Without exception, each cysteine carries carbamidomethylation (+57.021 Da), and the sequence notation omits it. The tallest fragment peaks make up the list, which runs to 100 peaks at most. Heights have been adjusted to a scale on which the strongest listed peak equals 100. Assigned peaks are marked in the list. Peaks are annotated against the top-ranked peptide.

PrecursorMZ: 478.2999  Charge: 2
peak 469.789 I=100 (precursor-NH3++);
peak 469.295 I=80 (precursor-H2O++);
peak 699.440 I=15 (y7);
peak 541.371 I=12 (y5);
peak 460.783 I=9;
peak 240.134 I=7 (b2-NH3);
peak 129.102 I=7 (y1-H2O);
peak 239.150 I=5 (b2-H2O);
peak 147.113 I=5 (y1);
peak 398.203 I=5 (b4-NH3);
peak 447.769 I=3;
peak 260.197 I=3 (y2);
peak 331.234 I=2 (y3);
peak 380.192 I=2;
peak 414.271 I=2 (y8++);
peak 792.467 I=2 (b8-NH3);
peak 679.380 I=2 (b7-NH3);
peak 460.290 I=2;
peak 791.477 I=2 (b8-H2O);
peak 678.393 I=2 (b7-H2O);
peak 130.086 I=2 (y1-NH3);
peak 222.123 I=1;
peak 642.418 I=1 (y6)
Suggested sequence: QKGTPLALK (prob. 99%)
PTMs: none; Formula: C43H78N12O12; Calculated monoisotopic mass: 954.5862 Da; Matched intensity: 94%; Backbone bonds with an ion: 7 of 8; Neutral mass: 954.585 Da

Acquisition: Sample conditions: run type: standard. Fragmentation: HCD. Material: synthetic peptides.